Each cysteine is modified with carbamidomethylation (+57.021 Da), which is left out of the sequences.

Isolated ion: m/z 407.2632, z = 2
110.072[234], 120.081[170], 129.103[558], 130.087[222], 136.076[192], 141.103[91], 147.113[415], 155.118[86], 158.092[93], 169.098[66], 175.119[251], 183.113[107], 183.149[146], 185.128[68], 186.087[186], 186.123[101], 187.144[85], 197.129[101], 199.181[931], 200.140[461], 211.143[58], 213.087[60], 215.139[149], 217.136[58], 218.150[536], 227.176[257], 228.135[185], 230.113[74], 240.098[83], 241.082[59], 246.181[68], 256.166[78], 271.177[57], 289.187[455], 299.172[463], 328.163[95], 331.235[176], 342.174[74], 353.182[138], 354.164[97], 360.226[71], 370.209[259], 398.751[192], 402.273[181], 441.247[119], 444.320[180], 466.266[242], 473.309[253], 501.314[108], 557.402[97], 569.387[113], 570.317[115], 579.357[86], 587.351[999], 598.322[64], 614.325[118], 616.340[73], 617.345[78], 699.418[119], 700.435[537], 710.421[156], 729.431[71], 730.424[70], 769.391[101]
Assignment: ILNAIAAK, probability 99%
PTMs: none | Elemental formula: C37H68N10O10 | Calculated mass: 812.5120 Da | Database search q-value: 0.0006 | Protein: Response regulator (VC_1155, Q9KSV1) | Stretches of unproven order: none
Ions assigned:
129.103 y1-H2O
130.087 y1-NH3
147.113 y1
158.092 int. NA-CO
185.128 int. AI
186.087 int. NA
199.181 a2
200.140 y2-H2O
218.150 y2
227.176 b2
228.135 int. LN
256.166 int. AIA
271.177 y3-H2O
289.187 y3
299.172 int. LNA
370.209 int. NAIA
398.751 p-NH3^2
402.273 y4
473.309 y5
587.351 y6
700.435 y7

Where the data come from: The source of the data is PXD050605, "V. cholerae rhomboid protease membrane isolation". In terms of species, the sample is from Vibrio cholerae O1 biovar El Tor str. N16961. Sample conditions: strain: N16961; material: membrane fraction; fraction: gel band 10. Digested with trypsin. Acquired on Orbitrap Fusion Lumos.